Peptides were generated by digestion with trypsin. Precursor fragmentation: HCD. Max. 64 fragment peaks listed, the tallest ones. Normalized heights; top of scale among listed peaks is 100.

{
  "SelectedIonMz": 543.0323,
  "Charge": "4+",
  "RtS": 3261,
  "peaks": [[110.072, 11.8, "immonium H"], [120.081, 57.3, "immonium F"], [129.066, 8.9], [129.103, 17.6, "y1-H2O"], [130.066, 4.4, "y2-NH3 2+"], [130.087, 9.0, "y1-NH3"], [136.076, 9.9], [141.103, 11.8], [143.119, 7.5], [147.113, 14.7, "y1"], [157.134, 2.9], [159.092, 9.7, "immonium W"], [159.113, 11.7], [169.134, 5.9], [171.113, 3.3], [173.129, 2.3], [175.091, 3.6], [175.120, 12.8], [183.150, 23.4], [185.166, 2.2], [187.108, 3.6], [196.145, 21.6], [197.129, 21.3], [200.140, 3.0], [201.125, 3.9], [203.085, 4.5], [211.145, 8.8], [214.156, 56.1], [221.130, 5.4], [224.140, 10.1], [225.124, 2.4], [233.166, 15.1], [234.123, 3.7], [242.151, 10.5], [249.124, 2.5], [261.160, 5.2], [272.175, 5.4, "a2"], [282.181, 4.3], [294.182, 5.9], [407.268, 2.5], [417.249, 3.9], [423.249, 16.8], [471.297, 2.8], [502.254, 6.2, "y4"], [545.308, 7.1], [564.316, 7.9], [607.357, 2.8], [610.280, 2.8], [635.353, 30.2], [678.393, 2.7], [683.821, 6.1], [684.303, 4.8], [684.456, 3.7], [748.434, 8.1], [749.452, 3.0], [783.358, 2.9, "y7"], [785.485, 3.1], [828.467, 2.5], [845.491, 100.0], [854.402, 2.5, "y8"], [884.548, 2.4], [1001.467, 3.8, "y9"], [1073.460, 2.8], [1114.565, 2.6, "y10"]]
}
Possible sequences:
1. IWSVLATHFIFAGSHPEEK (90%)
Modified residues: none | Elemental formula: C103H149N25O27 | Theoretical neutral mass: 2168.1055 Da | Error: -2.5 ppm | Share of listed intensity explained: 22% | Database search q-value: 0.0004 | Measured neutral mass: 2168.100 Da | Order not fixed by the main ion series: I1-F9, G13-H15, P16-E18